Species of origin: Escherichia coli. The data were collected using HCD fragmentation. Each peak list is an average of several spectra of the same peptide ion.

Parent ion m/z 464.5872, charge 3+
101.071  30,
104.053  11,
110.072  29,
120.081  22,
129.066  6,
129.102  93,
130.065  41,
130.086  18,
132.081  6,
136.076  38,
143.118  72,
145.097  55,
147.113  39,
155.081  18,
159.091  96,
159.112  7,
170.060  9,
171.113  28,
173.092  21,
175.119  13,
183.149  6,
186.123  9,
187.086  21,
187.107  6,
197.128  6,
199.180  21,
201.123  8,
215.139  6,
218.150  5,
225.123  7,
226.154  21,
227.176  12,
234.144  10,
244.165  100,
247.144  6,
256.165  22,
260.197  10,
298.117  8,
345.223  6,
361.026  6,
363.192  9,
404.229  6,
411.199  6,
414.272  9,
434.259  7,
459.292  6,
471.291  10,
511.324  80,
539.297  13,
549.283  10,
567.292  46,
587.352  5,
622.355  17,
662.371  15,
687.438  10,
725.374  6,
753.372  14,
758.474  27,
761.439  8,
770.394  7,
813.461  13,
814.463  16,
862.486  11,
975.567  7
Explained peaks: immonium Q (101.07) | immonium F (120.08) | y1-H2O+ (129.10) | y1-NH3+ (130.09) | immonium Y (136.08) | y1+ (147.11) | immonium W (159.09) | y2-H2O+ (226.15) | y2+ (244.17) | y5++ (256.17) | b4+ (404.23) | y4+ (414.27) | y5+ (511.32) | a5+ (539.30) | b5-H2O+ (549.28) | b5+ (567.29) | y6-NH3+ (622.36) | a6+ (725.37) | b6+ (753.37)
Proposed peptide: KFAGYWQPGLPK (0.99)
Chemical formula: C69H98N16O15
Calculated monoisotopic mass: 1390.7398 Da
Share of listed intensity explained: 52%
From protein: Glutathione-binding protein GsiB (gsiB, P75797)
Residues: 203-214
Organism: Escherichia coli
Order taken from the database: K1-G4, G9-L10